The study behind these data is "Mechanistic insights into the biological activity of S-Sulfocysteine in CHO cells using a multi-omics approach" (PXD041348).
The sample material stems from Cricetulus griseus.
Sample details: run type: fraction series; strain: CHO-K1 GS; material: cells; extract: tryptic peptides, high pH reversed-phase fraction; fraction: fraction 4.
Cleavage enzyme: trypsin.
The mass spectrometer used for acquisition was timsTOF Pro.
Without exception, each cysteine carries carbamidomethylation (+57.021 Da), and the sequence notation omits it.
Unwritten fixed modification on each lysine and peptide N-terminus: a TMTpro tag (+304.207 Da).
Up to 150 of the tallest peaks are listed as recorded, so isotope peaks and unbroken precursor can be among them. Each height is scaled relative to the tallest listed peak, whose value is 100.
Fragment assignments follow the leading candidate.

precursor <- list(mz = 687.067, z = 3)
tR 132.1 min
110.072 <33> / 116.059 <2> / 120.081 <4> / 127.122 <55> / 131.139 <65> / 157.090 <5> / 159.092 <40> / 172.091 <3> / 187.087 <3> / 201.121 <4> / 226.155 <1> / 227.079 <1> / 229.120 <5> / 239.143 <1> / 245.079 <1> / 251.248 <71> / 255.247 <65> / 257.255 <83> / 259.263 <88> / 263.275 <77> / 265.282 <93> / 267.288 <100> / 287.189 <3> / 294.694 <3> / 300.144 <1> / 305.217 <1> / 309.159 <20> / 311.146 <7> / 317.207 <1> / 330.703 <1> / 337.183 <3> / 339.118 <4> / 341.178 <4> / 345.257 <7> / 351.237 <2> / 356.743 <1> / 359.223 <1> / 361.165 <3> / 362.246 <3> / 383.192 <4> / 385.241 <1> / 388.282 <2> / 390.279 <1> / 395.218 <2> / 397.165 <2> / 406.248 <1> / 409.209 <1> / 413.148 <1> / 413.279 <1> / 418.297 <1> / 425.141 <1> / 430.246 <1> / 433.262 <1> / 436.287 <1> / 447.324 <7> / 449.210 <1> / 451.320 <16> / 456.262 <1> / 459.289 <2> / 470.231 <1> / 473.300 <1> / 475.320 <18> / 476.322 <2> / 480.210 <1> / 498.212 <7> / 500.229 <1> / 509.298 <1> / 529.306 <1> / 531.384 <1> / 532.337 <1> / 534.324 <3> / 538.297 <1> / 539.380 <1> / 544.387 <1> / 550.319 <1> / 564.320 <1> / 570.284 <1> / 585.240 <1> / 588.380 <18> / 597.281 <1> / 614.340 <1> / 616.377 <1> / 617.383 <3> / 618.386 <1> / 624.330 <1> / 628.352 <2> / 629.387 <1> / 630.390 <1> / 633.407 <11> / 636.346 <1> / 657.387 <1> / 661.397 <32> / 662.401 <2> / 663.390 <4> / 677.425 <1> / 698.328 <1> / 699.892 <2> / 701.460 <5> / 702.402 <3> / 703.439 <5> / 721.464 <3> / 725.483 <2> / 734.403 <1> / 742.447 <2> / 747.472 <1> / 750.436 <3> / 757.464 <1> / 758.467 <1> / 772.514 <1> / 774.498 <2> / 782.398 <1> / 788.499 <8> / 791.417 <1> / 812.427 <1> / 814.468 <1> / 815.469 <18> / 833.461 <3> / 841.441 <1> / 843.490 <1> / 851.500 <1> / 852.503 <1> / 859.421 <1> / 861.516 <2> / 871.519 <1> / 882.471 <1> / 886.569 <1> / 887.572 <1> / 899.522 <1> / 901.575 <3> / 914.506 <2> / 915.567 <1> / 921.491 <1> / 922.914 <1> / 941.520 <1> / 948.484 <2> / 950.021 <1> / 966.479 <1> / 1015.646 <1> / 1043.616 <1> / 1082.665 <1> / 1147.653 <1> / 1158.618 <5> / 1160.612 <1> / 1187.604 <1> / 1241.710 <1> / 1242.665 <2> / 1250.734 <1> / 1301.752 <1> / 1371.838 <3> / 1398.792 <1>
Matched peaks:
* 451.320 = y1 +K
* 588.380 = y2 +H
* 294.694 = y2^2+
* 701.460 = y3 +L
* 351.237 = y3^2+
* 788.499 = y4 +S
* 901.575 = y5 +L
* 1301.752 = y9
* 1398.792 = y10 +P
* 699.892 = y10^2+
* 475.320 = b2 +GL
* 661.397 = b3 +W
* 815.469 = b5 +PG
* 1158.618 = b8 +VED
* 564.320 = y7-H2O^2+
* 614.340 = y8-NH3^2+
* 447.324 = a2
* 633.407 = a3
* 383.192 = internal-PGVE
* 110.072 = imm. H
* 159.092 = imm. W
* 305.217 = tag ion
* 127.122 = reporter
* 131.139 = reporter
* 476.322 = b2 iso1
* 662.401 = b3 iso1
Best candidate: GLWPGVEDLSLHK, probability 0.98
Backbone bonds with an ion: 9 of 12
Neutral mass: 2058.179 Da
Residues whose order the peaks leave open: G1-L2, V6-D8